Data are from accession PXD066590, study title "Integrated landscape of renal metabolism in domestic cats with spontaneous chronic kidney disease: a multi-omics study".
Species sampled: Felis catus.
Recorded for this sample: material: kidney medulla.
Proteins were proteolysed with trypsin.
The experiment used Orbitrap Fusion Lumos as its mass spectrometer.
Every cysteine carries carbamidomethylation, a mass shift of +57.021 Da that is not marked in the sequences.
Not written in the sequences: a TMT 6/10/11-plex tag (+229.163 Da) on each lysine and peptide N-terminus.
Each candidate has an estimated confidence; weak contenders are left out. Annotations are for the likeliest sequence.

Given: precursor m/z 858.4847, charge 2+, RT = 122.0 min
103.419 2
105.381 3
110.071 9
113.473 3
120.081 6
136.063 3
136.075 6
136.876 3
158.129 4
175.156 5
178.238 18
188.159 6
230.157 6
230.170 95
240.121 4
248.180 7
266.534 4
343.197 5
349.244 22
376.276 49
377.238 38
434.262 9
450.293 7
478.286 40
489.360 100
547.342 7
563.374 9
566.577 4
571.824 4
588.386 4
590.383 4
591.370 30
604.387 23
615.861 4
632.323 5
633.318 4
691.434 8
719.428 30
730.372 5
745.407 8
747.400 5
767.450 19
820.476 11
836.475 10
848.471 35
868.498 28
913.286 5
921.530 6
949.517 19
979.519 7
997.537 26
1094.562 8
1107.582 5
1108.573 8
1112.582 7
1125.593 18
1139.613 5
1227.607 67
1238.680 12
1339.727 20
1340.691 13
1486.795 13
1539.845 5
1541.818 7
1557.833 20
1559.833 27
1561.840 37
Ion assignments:
376.276 y1+
489.360 y2+
604.387 y3+
767.450 y4+
868.498 y5+
997.537 y6+
1125.593 y7+
1238.680 y8+
1339.727 y9+
377.238 b1+
478.286 b2+
591.370 b3+
719.428 b4+
848.471 b5+
949.517 b6+
1112.582 b7+
1227.607 b8+
1340.691 b9+
1107.582 y7-H2O+
1108.573 y7-NH3+
1094.562 b7-H2O+
349.244 a1+
450.293 a2+
563.374 a3+
691.434 a4+
820.476 a5+
343.197 internal TLQ
120.081 imm(F)
136.075 imm(Y)
230.170 cleaved tag
Ranking:
* FTLQETYDLK (confidence 99%)
Mods: only the fixed ones
Precursor mass error: +0.1 ppm
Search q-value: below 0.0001
Source protein: Serpin B10 (SERPINB10, A0ABI7X796)
Protein positions: 293-302
Protein's organism: Felis catus
Neutral mass: 1714.955 Da
Residues whose order the peaks leave open: none